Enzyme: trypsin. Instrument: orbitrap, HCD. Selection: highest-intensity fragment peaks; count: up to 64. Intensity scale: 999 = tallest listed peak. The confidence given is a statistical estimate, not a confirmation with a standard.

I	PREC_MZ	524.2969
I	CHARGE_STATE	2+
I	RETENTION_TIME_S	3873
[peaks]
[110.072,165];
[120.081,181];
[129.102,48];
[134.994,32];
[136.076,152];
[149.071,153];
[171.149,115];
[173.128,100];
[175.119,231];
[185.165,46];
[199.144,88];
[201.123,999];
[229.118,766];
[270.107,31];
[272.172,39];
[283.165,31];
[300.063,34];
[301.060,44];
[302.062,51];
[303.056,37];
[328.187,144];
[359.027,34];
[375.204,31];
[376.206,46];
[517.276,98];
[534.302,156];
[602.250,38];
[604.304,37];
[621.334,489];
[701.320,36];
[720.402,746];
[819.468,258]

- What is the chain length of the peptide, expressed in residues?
  It contains 9 residues.

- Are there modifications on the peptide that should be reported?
  No.

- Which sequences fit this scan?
  DLVVSPYVR, near certain, 99%

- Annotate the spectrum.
  a2+ 201.123, b2+ 229.118, y6+ 720.402, y5+ 621.334, y7+ 819.468, y1+ 175.119, y4+ 534.302, immonium Y 136.076, b3+ 328.187, internal VV-CO 171.149, y4-NH3+ 517.276, internal VV 199.144, y5-NH3+ 604.304

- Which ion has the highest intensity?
  Peak at m/z 201.123, assigned a2+: the first 2 residues (DL), charge 1+, minus CO.

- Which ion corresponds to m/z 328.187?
  It is b3+ at m/z 328.187: the first 3 residues (DLV), charge 1+.

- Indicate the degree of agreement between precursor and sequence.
  Calc. m/z 524.2953, error +3.1 ppm.

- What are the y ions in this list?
  y1, y4, y5, y6 and y7.